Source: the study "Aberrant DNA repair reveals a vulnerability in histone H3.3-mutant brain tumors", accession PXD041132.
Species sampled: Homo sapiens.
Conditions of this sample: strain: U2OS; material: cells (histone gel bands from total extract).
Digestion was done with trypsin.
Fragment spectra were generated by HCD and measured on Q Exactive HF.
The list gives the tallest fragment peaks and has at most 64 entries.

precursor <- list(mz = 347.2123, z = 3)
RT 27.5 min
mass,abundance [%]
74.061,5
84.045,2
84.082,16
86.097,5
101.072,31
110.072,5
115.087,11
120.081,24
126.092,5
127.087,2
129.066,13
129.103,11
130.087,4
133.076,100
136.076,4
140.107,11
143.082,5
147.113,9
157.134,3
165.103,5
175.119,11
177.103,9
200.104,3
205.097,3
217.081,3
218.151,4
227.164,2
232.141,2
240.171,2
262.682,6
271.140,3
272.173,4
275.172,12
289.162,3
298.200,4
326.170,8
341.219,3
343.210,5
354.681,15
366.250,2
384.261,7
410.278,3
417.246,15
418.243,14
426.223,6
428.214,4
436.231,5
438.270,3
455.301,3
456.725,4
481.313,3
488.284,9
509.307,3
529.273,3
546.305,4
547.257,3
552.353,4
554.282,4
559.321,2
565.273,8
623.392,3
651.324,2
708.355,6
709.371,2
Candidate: AKK[Propionyl]PAAAAGAK - leaning or AK[Propionyl]KPAAAAGAK - doubtful
From protein: Histone H1.4 (H1-4, P10412)
Position in protein: 158-168
Precursor neutral mass: 1038.615 Da
Fragment matches (first sequence): 74.061 y1++; 84.082 imm. K-NH3; 129.103 y1-H2O+; 130.087 y1-NH3+; 147.113 y1+; 218.151 y2+; 275.172 y3+; 366.250 b3-H2O+; 384.261 b3+; 417.246 y5+; 481.313 b4+; 488.284 y6+; 552.353 b5+; 559.321 y7+; 623.392 b6+